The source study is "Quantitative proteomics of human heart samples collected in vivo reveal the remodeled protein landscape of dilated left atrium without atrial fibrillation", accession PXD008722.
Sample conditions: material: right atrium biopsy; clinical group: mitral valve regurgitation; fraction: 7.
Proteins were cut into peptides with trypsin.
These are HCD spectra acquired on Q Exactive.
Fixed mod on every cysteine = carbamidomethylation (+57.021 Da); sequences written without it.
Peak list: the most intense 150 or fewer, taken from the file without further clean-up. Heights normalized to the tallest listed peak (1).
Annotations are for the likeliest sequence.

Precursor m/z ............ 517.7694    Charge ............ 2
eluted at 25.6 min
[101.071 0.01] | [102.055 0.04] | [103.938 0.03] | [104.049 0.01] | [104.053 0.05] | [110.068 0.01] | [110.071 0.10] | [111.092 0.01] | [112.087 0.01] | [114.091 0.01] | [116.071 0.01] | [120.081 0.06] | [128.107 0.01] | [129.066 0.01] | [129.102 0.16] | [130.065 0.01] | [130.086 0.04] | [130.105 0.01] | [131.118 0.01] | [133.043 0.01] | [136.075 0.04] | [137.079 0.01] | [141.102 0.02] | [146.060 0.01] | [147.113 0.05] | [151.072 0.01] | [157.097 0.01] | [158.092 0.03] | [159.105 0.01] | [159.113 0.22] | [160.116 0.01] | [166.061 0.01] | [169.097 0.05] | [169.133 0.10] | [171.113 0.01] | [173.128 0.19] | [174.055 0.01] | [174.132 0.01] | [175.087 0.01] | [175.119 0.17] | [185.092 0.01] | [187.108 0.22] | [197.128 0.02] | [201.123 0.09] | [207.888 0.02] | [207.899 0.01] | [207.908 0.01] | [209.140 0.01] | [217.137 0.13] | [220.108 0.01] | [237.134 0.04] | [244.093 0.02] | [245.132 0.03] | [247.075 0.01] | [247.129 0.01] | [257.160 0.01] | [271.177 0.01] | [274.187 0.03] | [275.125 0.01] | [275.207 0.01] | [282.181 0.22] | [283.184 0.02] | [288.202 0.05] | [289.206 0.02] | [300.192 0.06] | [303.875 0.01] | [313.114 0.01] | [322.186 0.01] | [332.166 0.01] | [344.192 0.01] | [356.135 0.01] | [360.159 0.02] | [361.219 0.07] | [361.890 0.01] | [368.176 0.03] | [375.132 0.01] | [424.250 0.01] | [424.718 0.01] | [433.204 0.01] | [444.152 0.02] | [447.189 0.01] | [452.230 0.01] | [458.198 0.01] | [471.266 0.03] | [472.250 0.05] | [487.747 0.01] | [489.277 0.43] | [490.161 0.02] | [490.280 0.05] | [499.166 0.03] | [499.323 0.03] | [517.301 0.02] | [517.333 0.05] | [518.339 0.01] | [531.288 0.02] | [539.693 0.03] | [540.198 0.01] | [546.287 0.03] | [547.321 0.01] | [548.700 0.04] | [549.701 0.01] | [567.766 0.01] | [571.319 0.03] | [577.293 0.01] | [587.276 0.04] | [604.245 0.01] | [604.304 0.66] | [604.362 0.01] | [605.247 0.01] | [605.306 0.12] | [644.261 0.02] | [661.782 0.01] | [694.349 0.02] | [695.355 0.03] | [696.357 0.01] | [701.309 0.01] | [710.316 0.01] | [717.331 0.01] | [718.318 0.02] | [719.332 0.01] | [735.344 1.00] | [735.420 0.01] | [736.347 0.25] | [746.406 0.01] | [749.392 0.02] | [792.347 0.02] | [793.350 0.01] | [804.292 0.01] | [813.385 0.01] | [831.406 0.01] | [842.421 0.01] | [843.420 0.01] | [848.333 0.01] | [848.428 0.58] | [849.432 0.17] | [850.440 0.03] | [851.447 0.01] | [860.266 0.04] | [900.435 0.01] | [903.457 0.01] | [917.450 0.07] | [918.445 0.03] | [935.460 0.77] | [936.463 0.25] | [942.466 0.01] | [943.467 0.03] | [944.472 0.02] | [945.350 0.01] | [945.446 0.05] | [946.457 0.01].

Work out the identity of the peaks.
101.07 = Imm-Q | 104.05 = Imm-M | 112.09 = Imm-R-NH3 | 158.09 = y1-NH3 | 159.11 = a2 | 160.12 = a2 13C | 169.10 = b2-H2O | 173.13 = int. SL-CO | 174.13 = int. SL-CO 13C | 175.12 = y1 | 187.11 = b2 | 201.12 = int. SL | 217.14 = int. LM-CO | 244.09 = int. DQ | 245.13 = int. LM | 247.08 = int. MD | 257.16 = y2-NH3 | 274.19 = y2 | 282.18 = b3-H2O | 283.18 = b3-H2O 13C | 300.19 = b3 | 332.17 = int. SLM | 344.19 = y3-NH3 | 360.16 = int. LMD | 361.22 = y3 | 368.18 = y6++ | 375.13 = int. MDQ | 424.72 = y7++ | 447.19 = int. SLMD | 471.27 = y4-H2O | 472.25 = y4-NH3 | 489.28 = y4 | 490.28 = y4 13C | 587.28 = y5-NH3 | 604.30 = y5 | 605.31 = y5 13C | 717.33 = y6-H2O | 718.32 = y6-NH3 | 735.34 = y6 | 736.35 = y6 13C | 831.41 = y7-NH3 | 848.43 = y7 | 849.43 = y7 13C | 850.44 = y7 13C2 | 851.45 = y7 13C3 | 917.45 = y8-H2O | 935.46 = y8 | 936.46 = y8 13C

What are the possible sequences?
VSLMDQSVR [confident]

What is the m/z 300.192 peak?
The ion b3 gives the peak at m/z 300.192; it corresponds to the first 3 residues (VSL), charge 1+.

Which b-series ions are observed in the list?
b2 and b3.